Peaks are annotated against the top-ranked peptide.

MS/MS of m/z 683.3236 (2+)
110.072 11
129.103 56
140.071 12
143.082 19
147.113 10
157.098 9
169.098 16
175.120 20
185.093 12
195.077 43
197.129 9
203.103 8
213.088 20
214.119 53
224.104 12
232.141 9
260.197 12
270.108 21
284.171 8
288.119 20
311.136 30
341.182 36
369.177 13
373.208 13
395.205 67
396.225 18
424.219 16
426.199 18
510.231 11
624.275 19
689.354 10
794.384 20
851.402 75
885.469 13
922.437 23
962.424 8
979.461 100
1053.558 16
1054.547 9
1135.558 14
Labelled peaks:
- internal-GV-CO, 129.103
- internal-GV, 157.098
- y1, 175.120
- a2, 203.103
- b2-H2O, 213.088
- internal-GVG, 214.119
- y2, 232.141
- b3-H2O, 270.108
- b3, 288.119
- b4-H2O, 369.177
- y3, 395.205
- y8++, 426.199
- y4, 510.231
- y5, 624.275
- y7, 794.384
- y8, 851.402
- y9, 922.437
- y10-NH3, 962.424
- y10, 979.461
- y12, 1135.558
Suggested sequence: ETGVGAGGLNDYGR [0.99]
Elemental formula: C56H88N18O22
Calculated mass: 1364.6321 Da
Explained intensity: 64%
Bonds covered: 11 of 13
Protein's organism: Neurospora crassa
Residues whose order the peaks leave open: E1-T2, G8-L9

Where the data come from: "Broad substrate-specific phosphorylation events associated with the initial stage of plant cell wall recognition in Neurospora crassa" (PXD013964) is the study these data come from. The material is from Neurospora crassa. The sample: strain: FGSC 2489; genotype: wild type; medium: Vogel's salts, pre-grown on 2% sucrose; treatment: D-xylose; dose: 2 mM; time: 2 minute. The protease here was trypsin. Which instrument? Q Exactive.